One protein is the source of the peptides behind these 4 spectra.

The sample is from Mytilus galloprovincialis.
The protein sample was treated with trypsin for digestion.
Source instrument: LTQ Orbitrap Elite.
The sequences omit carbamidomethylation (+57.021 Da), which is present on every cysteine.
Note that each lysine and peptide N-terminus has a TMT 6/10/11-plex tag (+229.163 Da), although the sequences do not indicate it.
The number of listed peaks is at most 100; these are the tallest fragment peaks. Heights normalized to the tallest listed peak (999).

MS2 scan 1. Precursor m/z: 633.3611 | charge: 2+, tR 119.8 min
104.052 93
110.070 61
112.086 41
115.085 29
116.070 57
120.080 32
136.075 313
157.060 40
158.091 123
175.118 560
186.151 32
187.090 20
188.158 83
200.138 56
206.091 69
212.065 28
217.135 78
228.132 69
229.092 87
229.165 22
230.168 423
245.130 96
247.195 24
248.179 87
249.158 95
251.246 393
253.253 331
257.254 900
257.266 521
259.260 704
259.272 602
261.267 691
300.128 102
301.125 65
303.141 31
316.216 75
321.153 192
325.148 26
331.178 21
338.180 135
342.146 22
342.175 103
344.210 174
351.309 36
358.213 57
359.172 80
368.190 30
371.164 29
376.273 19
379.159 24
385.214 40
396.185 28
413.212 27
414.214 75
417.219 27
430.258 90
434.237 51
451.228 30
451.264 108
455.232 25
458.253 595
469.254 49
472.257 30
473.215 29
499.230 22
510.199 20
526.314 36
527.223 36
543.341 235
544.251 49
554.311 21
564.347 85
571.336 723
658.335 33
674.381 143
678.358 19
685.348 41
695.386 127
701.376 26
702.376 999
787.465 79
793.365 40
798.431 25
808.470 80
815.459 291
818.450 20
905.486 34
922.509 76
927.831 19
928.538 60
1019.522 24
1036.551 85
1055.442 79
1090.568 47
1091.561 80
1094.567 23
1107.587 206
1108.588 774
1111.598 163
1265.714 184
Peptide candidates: {"NNLMILYR": "high, 99%"}
Matched peaks: 104.052 imm M, 112.086 imm R-NH3, 136.075 imm Y, 158.091 y1-NH3+, 175.118 y1+, 230.168 tag ion, 316.216 a1+, 321.153 y2-NH3+, 338.180 y2+, 344.210 b1+, 358.213 LMI internal, 359.172 NLM internal, 430.258 a2+, 434.237 y3-NH3+, 451.264 y3+, 458.253 b2+, 472.257 NLMI internal, 543.341 a3+, 554.311 b3-NH3+, 564.347 y4+, 571.336 b3+, 674.381 a4+, 678.358 y5-NH3+, 685.348 b4-NH3+, 695.386 y5+, 702.376 b4+, 787.465 a5+, 798.431 b5-NH3+, 808.470 y6+, 815.459 b5+, 905.486 y7-NH3+, 922.509 y7+, 928.538 b6+, 1265.714 parent+

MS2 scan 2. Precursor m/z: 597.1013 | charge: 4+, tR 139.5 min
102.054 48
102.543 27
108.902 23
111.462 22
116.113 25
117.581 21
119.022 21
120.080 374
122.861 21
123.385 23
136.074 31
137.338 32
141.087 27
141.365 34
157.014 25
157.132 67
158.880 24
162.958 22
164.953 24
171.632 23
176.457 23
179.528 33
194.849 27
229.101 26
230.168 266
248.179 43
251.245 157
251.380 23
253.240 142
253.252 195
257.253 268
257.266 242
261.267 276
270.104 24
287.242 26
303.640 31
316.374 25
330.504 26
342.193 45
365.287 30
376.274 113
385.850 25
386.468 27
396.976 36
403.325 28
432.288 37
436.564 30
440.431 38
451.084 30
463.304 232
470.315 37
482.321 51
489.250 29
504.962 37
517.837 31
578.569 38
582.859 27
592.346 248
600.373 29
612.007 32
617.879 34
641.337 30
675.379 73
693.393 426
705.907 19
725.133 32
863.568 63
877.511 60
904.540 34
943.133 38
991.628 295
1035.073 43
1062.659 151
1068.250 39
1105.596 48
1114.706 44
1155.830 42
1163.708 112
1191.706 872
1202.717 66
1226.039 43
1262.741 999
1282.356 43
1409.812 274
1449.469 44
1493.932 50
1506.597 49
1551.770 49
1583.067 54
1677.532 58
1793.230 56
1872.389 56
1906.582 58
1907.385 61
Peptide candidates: {"KLYQAEAFVAITESK": "high, 99%"}
Matched peaks: 102.054 imm E, 120.080 imm F, 136.074 imm Y, 230.168 tag ion, 376.274 y1+, 432.288 b3++, 463.304 y2+, 592.346 y3+, 675.379 y4-H2O+, 693.393 y4+, 863.568 b3+, 877.511 y6+, 991.628 b4+, 1062.659 b5+, 1163.708 a6+, 1191.706 b6+, 1262.741 b7+, 1409.812 b8+

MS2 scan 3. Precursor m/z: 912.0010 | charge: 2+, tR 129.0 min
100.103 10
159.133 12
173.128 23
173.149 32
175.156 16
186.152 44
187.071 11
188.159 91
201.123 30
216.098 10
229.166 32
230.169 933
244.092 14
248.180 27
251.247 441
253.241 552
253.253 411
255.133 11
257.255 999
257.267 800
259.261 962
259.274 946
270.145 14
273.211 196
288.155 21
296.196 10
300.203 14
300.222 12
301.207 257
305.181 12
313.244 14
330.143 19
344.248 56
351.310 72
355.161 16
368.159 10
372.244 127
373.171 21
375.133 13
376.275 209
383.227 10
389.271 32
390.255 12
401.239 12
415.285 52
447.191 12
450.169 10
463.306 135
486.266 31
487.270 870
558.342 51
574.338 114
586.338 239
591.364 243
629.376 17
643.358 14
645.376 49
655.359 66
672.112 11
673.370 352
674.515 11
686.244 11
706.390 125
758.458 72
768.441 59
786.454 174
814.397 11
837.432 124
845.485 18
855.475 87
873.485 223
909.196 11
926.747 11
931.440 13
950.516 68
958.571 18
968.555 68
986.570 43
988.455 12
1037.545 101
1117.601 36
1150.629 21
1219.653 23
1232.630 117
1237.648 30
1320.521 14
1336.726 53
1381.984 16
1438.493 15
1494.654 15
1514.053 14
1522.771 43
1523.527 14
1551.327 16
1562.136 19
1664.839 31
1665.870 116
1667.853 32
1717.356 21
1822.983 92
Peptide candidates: {"AADVSLSLMDQSK": "high, 99%"}
Matched peaks: 230.169 tag ion, 270.145 SLS-H2O internal, 273.211 a1+, 288.155 SLS internal, 301.207 b1+, 344.248 a2+, 372.244 b2+, 373.171 ADVS internal, 375.133 MDQ internal, 376.275 y1+, 401.239 SLSL internal, 447.191 SLMD internal, 463.306 y2+, 487.270 b3+, 558.342 a4+, 574.338 y3-NH3+, 586.338 b4+, 591.364 y3+, 645.376 a5+, 655.359 b5-H2O+, 673.370 b5+, 706.390 y4+, 758.458 a6+, 768.441 b6-H2O+, 786.454 b6+, 837.432 y5+, 845.485 a7+, 855.475 b7-H2O+, 873.485 b7+, 950.516 y6+, 958.571 a8+, 968.555 b8-H2O+, 986.570 b8+, 1037.545 y7+, 1117.601 b9+, 1150.629 y8+, 1219.653 y9-H2O+, 1232.630 b10+, 1336.726 y10+, 1822.983 parent+

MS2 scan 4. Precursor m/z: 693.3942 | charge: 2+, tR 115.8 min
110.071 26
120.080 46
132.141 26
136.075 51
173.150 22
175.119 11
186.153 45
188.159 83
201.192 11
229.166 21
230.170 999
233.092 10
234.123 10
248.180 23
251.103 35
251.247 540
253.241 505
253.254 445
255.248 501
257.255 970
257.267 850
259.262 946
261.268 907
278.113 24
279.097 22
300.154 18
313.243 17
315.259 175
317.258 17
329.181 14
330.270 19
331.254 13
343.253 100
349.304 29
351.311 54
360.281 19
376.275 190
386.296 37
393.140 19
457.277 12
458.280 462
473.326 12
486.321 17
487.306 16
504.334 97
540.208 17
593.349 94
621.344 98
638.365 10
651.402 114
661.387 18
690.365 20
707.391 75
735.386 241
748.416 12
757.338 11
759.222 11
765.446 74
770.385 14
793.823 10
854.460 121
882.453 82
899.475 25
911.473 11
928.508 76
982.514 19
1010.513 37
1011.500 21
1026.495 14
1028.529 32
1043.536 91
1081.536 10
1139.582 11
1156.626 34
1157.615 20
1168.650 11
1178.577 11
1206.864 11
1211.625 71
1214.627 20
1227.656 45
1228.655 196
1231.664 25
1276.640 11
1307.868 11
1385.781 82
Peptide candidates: {"LDYNFQK": "high, 99%"}
Matched peaks: 120.080 imm F, 136.075 imm Y, 230.170 tag ion, 315.259 a1+, 343.253 b1+, 376.275 y1+, 393.140 DYN internal, 458.280 b2+, 486.321 y2-H2O+, 487.306 y2-NH3+, 504.334 y2+, 540.208 DYNF internal, 593.349 a3+, 621.344 b3+, 651.402 y3+, 707.391 a4+, 735.386 b4+, 748.416 y4-NH3+, 765.446 y4+, 854.460 a5+, 882.453 b5+, 911.473 y5-NH3+, 928.508 y5+, 982.514 a6+, 1010.513 b6+, 1043.536 y6+, 1385.781 parent+

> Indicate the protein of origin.
Vitellogenin domain-containing protein (MGAL_10B068583, A0A8B6DJL7).